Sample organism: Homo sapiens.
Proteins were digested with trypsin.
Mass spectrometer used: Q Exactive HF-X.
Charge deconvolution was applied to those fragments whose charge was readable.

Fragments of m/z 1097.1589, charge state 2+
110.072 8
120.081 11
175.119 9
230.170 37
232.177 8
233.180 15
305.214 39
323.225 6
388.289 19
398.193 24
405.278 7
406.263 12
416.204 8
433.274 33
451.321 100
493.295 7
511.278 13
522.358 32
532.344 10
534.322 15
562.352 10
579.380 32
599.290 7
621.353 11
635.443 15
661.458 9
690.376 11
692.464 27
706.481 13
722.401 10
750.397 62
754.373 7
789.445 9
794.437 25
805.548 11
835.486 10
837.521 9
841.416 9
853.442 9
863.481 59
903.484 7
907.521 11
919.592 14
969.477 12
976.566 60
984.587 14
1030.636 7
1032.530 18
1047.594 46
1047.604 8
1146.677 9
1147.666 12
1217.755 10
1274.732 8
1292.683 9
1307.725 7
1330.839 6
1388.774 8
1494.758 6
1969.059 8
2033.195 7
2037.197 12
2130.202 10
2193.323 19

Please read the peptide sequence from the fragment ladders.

A precursor at m/z 1097.1589 with charge 2+ means a neutral mass of 2192.303 Da.

y series from the C-terminal end, starting value H2O + H+ (19.018):
y1 451.321: +432.303 = K(+304.21)
y2 579.380: +128.059 = Q
y3 692.464: +113.084 = L/I
y4 805.548: +113.084 = L/I
y5 919.592: +114.044 = N
y(n) 1217.755: +298.163 = an unassigned stretch
y(n) 1330.839: +113.084 = L/I
From: last y ion; to: whole peptide (MH+); difference: 862.47 = an unassigned stretch

Stepping through the b ions from the N-terminus, beginning from a proton (1.007):
b1 433.274: +432.267 = Q with the terminal +304.21
b2 534.322: +101.048 = T
b3 621.353: +87.031 = S
b4 750.397: +129.044 = E
b5 863.481: +113.084 = L/I
b6 976.566: +113.085 = L/I
b7 1047.604: +71.038 = A
b8 1146.677: +99.073 = V
b9 1274.732: +128.055 = Q
b10 1388.774: +114.042 = N

[TMTpro]-QTSEILAVQNLLQK[TMTpro], calculated mass 2192.303 Da, is the peptide that was matched. The masses do not tell L from I, so that choice is not read from the ladders.

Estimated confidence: high
Fragment assignments: [(305.214, "intact tag"), (405.278, "a(1)"), (433.274, "b(1)"), (451.321, "y(1)"), (534.322, "b(2)"), (562.352, "y(2)-NH3"), (579.380, "y(2)"), (621.353, "b(3)"), (692.464, "y(3)"), (722.401, "a(4)"), (750.397, "b(4)"), (805.548, "y(4)"), (835.486, "a(5)"), (863.481, "b(5)"), (919.592, "y(5)"), (976.566, "b(6)"), (1047.604, "b(7)"), (1146.677, "b(8)"), (1217.755, "y(8)"), (1274.732, "b(9)"), (1330.839, "y(9)"), (1388.774, "b(10)"), (2193.323, "precursor")]